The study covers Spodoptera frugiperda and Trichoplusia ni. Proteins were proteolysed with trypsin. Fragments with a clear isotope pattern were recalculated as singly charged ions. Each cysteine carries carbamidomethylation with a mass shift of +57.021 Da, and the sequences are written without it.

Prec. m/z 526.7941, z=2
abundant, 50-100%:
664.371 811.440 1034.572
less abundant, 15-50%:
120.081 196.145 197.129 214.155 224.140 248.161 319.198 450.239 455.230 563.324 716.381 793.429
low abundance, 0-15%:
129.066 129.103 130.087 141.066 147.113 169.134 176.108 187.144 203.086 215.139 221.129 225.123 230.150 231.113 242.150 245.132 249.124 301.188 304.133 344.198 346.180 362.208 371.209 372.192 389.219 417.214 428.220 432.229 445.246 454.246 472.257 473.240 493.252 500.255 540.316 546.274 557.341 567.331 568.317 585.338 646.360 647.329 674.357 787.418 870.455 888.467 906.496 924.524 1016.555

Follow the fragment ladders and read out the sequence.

For precursor m/z 526.7941 and charge 2+: neutral mass 1051.574 Da.

Reading the y ions from the C-terminus, with water plus a proton (19.018) as the start:
y1 147.113: +128.095 = K
y2 248.161: +101.048 = T
y3 319.198: +71.037 = A
y4 450.239: +131.041 = M
y5 563.324: +113.085 = L/I
y6 664.371: +101.047 = T
y7 811.440: +147.069 = F
y8 924.524: +113.084 = L/I
The gap from the last y ion to the whole peptide (MH+) is 128.06, which corresponds to Q

The b ions, taken from the N-terminus, build up from a proton (1.007):
b2 242.150: +241.143 = a gap (could be L/I + Q, in either order)
b3 389.219: +147.069 = F

The spectrum matches QLFTIMATK, whose calculated mass is 1051.574 Da. The mass differences alone cannot distinguish L from I.

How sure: 99%
Interpreted peaks:
* 120.081 = immonium F
* 129.103 = y1-H2O
* 130.087 = y1-NH3
* 147.113 = y1
* 187.144 = internal-TI-CO
* 197.129 = internal-TI-H2O
* 203.086 = internal-MA
* 214.155 = a2
* 215.139 = internal-TI
* 221.129 = internal-FT-CO
* 224.140 = b2-H2O
* 225.123 = b2-NH3
* 230.150 = y2-H2O
* 231.113 = internal-FT-H2O
* 242.150 = b2
* 245.132 = internal-IM
* 248.161 = y2
* 249.124 = internal-FT
* 301.188 = y3-H2O
* 304.133 = internal-MAT
* 319.198 = y3
* 344.198 = internal-LFT-H2O
* 346.180 = internal-TIM
* 362.208 = internal-LFT
* 371.209 = b3-H2O
* 372.192 = b3-NH3
* 389.219 = b3
* 417.214 = internal-TIMA
* 432.229 = y4-H2O
* 450.239 = y4
* 472.257 = b4-H2O
* 473.240 = b4-NH3
* 493.252 = internal-FTIM
* 563.324 = y5
* 585.338 = b5-H2O
* 646.360 = y6-H2O
* 664.371 = y6
* 716.381 = b6-H2O
* 787.418 = b7-H2O
* 793.429 = y7-H2O
* 811.440 = y7
* 888.467 = b8-H2O
* 924.524 = y8